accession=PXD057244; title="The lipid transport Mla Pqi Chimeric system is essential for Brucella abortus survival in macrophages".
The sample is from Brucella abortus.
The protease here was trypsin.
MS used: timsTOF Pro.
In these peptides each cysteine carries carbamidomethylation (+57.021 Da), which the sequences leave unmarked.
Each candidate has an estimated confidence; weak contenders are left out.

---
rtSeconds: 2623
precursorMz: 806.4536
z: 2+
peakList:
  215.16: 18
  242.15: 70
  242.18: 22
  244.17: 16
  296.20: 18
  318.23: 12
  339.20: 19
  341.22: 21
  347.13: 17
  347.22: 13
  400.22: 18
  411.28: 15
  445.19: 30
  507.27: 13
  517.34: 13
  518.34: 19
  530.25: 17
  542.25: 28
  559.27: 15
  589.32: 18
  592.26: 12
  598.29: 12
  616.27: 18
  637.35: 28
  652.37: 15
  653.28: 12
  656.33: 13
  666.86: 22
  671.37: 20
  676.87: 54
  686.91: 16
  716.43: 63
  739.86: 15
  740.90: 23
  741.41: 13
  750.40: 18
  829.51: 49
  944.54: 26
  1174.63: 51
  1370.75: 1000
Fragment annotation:
y5 517.34
y7 716.43
y8 829.51
y9 944.54
y11 1174.63
y12++ 637.35
y13 1370.75
b2 242.15
y2-H2O 242.18
y13-H2O++ 676.87
y14-H2O++ 740.90
VTED internal 445.19
PVTED internal 542.25
Suggested sequence: LQPVTEDIAQSLGLK
Conf.: very strong
Modified residues: none
Error: +2.9 ppm
Bond coverage: 7 of 14
Source protein: Probable periplasmic serine endoprotease DegP-like (BruAb1_1389, Q57CB4)
Species: Brucella abortus
Observed mass: 1610.893 Da